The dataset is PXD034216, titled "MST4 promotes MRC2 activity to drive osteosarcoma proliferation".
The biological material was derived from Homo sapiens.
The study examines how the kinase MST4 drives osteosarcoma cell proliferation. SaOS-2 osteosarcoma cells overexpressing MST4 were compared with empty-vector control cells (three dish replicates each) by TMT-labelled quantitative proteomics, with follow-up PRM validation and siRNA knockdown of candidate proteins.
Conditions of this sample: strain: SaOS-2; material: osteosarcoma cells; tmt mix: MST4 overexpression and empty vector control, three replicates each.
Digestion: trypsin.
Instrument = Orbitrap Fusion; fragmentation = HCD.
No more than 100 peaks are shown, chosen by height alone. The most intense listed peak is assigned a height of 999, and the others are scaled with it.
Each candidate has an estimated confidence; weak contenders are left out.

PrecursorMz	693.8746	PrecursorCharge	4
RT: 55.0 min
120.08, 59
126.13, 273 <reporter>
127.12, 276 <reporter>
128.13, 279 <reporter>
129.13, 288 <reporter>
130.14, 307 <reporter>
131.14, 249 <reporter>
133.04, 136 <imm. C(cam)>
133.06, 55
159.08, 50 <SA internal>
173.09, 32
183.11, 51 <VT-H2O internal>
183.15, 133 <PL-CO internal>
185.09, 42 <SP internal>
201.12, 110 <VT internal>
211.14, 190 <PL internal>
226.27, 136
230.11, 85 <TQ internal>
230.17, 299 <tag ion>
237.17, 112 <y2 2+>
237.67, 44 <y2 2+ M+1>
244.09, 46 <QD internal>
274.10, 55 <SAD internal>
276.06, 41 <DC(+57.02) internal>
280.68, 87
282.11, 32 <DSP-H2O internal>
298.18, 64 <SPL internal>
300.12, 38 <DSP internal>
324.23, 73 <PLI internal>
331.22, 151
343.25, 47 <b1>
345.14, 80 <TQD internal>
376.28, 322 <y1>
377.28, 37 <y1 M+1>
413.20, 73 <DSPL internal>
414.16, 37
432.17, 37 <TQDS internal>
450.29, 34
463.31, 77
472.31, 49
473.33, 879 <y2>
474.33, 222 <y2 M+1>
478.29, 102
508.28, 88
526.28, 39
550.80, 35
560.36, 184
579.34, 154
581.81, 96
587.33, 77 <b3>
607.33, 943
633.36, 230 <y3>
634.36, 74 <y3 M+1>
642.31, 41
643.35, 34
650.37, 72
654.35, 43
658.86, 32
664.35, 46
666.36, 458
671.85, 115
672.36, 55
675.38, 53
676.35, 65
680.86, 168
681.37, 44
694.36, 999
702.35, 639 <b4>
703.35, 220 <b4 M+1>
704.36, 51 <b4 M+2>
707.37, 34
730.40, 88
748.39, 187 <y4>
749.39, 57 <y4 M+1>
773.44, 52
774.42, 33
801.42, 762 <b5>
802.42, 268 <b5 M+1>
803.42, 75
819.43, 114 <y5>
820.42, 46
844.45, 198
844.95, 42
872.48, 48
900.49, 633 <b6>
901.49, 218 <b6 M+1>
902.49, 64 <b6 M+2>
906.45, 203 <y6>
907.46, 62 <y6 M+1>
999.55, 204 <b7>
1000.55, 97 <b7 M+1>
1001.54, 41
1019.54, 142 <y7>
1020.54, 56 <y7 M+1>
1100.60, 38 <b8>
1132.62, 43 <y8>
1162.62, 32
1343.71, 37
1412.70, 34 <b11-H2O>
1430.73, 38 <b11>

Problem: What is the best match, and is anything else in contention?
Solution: (+229.16)-IEDDVVVTQDSPLILSADC(+57.02)PK(+229.16)
Confidence: 99%
Close rivals: none close

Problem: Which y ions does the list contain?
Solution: y1, y2, y3, y4, y5, y6, y7 and y8.

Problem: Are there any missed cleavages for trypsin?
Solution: Missed sites: 0.